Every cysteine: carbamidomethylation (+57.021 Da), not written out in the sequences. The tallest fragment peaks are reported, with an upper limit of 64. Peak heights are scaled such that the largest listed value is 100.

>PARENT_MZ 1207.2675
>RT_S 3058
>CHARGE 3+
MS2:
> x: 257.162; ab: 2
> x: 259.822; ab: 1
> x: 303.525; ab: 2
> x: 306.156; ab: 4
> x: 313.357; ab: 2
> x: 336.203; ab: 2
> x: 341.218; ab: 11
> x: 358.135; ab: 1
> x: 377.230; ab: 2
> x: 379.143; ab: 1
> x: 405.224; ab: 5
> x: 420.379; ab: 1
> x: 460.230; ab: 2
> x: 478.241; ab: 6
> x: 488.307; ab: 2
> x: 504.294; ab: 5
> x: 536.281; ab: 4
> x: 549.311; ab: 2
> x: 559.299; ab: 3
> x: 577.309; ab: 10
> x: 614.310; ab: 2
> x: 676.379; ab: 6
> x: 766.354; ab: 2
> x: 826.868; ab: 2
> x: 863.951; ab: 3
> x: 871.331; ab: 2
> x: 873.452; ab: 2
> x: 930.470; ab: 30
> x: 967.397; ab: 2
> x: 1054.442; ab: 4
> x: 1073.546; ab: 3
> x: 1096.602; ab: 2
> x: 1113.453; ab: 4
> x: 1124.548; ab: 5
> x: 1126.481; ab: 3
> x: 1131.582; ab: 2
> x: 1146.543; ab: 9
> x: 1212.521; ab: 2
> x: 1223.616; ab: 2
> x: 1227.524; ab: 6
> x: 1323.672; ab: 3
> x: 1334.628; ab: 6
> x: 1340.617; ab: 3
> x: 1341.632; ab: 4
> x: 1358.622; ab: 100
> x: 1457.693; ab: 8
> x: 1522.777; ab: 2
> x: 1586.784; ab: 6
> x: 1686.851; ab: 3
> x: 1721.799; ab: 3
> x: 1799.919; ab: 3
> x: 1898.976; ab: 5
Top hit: TAPAHVVPRPNQPGVYDVTYVPDTDGPCQIEVK, probability 90%
Theoretical neutral mass: 3618.7777 Da | Cleavages seen: 11 of 32
Annotated peaks:
488.307  y4
873.452  y7 +PCQ
930.470  y8 +G
1146.543  y10 +TD
1358.622  y12 +PD
1457.693  y13 +V
1721.799  y15 +TY
478.241  b5
577.309  b6 +V
676.379  b7 +V
1799.919  b17
1898.976  b18 +V
1131.582  b21++ +TYV
1340.617  y12-H2O
460.230  b5-H2O
559.299  b6-H2O
1073.546  b20-NH3++
549.311  a6
306.156  PAH internal
336.203  HVV internal
405.224  PAHV internal
504.294  PAHVV internal

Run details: Derived from Schistosoma mansoni. The peptides come from proteins digested with trypsin.